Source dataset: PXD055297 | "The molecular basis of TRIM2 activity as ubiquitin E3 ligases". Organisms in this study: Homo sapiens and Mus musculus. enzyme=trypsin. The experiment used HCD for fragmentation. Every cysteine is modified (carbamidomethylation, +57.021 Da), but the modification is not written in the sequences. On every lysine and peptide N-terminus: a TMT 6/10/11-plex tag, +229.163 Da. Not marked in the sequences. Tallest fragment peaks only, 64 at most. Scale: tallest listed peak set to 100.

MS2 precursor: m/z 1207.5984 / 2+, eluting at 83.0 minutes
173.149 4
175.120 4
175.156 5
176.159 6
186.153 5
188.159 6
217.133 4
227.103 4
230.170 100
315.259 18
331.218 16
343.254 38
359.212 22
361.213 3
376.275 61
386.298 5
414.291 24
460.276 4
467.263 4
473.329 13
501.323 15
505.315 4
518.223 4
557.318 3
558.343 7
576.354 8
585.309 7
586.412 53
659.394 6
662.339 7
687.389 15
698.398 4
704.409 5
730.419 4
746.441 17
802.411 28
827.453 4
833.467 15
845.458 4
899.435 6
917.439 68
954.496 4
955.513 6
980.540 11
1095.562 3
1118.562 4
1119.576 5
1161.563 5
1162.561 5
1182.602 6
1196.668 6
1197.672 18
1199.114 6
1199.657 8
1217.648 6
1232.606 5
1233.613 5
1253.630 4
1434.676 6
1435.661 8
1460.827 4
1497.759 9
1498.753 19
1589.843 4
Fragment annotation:
376.275 y1 +K
586.412 y3 +PI
746.441 y4 +C
833.467 y5 +S
980.540 y6 +F
1095.562 y7 +D
1182.602 y8 +S
1253.630 y9 +A
1497.759 y11 +PF
343.254 b1 +L
414.291 b2 +A
501.323 b3 +S
558.343 b4 +G
687.389 b5 +E
802.411 b6 +D
917.439 b7 +D
1161.563 b9 +PF
1232.606 b10 +A
899.435 b7-18
315.259 a1
386.298 a2
473.329 a3
659.394 a5
518.223 PFASD internal
230.170 tag ion
1162.561 b9 13C
1233.613 b10 13C
Plausible peptides:
  LASGEDDPFASDFSCPIK | high
Modified residues: only the fixed ones
Calculated mass: 2413.1877 Da
Mass error: -2.3 ppm
Intensity explained: 70%
Measured neutral mass: 2413.182 Da
Order not shown by the fragments: P8-F9, P16-I17